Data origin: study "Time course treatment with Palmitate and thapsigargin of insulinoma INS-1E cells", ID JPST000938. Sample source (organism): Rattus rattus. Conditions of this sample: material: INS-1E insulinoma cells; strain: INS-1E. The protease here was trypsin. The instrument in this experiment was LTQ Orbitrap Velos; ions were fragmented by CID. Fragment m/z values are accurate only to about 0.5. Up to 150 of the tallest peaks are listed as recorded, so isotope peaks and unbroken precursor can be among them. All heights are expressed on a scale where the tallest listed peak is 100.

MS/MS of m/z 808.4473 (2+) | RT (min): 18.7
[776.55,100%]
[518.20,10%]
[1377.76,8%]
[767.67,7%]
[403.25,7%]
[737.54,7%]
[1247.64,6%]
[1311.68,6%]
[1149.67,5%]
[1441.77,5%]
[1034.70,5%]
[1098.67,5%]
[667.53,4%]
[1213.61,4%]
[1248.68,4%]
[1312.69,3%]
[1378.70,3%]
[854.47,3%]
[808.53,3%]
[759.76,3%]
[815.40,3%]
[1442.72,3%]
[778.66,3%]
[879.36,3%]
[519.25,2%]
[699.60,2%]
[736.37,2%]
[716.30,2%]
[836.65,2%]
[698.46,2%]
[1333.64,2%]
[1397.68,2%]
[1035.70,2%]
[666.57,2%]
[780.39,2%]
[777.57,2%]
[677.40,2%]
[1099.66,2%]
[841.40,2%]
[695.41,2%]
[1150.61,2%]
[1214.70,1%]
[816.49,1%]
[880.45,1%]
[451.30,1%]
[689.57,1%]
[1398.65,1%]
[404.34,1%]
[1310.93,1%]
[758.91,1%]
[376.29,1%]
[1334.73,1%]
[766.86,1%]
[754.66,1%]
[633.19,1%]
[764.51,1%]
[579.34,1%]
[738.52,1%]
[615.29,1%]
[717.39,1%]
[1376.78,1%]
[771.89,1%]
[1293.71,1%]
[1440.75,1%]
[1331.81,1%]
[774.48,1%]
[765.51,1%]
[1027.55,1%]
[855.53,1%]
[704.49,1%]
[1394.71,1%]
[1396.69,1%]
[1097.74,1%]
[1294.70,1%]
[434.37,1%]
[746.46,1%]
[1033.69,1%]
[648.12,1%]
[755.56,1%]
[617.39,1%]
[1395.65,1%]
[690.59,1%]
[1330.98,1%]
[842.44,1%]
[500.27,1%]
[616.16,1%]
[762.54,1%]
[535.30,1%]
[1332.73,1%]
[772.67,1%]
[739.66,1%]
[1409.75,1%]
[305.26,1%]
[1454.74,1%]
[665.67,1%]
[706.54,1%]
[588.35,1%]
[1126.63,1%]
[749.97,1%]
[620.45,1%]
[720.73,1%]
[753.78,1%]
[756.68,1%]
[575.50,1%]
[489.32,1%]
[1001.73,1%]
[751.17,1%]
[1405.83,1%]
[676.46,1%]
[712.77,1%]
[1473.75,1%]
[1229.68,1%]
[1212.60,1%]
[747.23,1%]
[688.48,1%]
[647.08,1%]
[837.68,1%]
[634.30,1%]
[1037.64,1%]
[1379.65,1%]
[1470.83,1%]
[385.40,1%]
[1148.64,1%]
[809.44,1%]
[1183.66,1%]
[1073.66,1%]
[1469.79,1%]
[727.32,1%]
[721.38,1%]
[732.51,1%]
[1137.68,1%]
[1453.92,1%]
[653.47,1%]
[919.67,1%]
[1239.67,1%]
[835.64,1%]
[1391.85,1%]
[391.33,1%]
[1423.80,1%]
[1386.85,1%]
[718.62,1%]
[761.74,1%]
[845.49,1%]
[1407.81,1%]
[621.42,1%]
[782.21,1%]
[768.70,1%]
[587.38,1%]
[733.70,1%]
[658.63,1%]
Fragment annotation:
- y4, 518.20
- y3, 403.25
- b1, 737.54
- b7, 1441.77
- b4, 1098.67
- b5, 1213.61
- b7 13C, 1442.72
- y7, 879.36
- y4 13C, 519.25
- b2, 836.65
- b4 13C, 1099.66
- b5 13C, 1214.70
- y7 13C, 880.45
- y3 13C, 404.34
- b1 13C, 738.52
- b2 13C, 837.68
Suggested sequence: (+304.21)-K(+304.21)VM(+15.99)DDLDR
Confidence in the match: 90%
Runners-up: none close
Molecular formula: C54[13C]14H118N18[15N]2O22S; Calculated mass: 1614.8861 Da; Precursor error: -3.7 ppm; Backbone bonds with an ion: 5 of 7; From protein: Alanine--tRNA ligase, cytoplasmic (Aars1, P50475)